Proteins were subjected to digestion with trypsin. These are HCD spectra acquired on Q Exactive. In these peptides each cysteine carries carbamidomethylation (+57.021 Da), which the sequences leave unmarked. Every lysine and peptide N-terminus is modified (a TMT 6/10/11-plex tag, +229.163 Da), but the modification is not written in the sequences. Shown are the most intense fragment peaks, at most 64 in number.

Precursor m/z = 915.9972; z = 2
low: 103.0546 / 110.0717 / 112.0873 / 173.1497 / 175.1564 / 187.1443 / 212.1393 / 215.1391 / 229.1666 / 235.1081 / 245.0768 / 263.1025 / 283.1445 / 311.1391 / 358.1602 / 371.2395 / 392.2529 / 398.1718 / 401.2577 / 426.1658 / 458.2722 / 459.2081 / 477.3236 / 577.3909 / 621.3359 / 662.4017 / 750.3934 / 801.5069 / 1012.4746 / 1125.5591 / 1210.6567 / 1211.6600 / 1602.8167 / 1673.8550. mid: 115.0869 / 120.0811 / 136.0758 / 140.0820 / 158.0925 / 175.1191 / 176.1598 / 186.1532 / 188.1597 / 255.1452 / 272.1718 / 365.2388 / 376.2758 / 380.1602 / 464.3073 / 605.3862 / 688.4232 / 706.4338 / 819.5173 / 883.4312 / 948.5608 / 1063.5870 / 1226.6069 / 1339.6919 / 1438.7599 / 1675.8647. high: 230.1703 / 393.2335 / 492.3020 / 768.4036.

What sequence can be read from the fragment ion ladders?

Converting the precursor at m/z 915.9972 (2+) to neutral mass gives 1829.980 Da.

y-ion ladder, read starting at the C-terminus, from H2O plus a proton (19.018):
y1 175.1191: +156.1013 = R
y2 272.1718: +97.0527 = P
y3 371.2395: +99.0677 = V
y4 458.2722: +87.0327 = S
y5 621.3359: +163.0637 = Y
y6 768.4036: +147.0677 = F
y7 883.4312: +115.0276 = D
y8 1012.4746: +129.0434 = E
y9 1125.5591: +113.0845 = L/I
y10 1226.6069: +101.0478 = T
y11 1339.6919: +113.0850 = L/I
y12 1438.7599: +99.0680 = V
Step from the final y ion to the whole peptide (MH+): 392.23 = Y with the terminal +229.16

Take a proton (1.007) as the start and read the b series from the N-terminus:
b1 393.2335: +392.2262 = Y with the terminal +229.16
b2 492.3020: +99.0685 = V
b3 605.3862: +113.0842 = L/I
b4 706.4338: +101.0476 = T
b5 819.5173: +113.0835 = L/I
b6 948.5608: +129.0435 = E
b7 1063.5870: +115.0262 = D
b8 1210.6567: +147.0697 = F

It matches YVITIEDFYSVPR, which is 1829.977 Da by calculation. The ladders do not distinguish L from I.

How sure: very strong, 99%
Ion assignments: imm(R-NH3) (112.0873) | imm(F) (120.0811) | imm(Y) (136.0758) | y1-NH3 (158.0925) | y1 (175.1191) | internal IT-CO (187.1443) | internal IT (215.1391) | intact tag (230.1703) | internal DF-CO (235.1081) | internal ED (245.0768) | y2-NH3 (255.1452) | internal DF (263.1025) | y2 (272.1718) | internal FY-CO (283.1445) | internal FY (311.1391) | internal IED (358.1602) | a1 (365.2388) | y3 (371.2395) | internal FYS-H2O (380.1602) | b1 (393.2335) | internal FYS (398.1718) | internal DFY (426.1658) | y4 (458.2722) | internal TIED (459.2081) | a2 (464.3073) | b2 (492.3020) | a3 (577.3909) | b3 (605.3862) | y5 (621.3359) | b4-H2O (688.4232) | b4 (706.4338) | y6-H2O (750.3934) | y6 (768.4036) | b5-H2O (801.5069) | b5 (819.5173) | y7 (883.4312) | b6 (948.5608) | y8 (1012.4746) | b7 (1063.5870) | y9 (1125.5591) | b8 (1210.6567) | b8 iso1 (1211.6600) | y10 (1226.6069) | y11 (1339.6919) | y12 (1438.7599)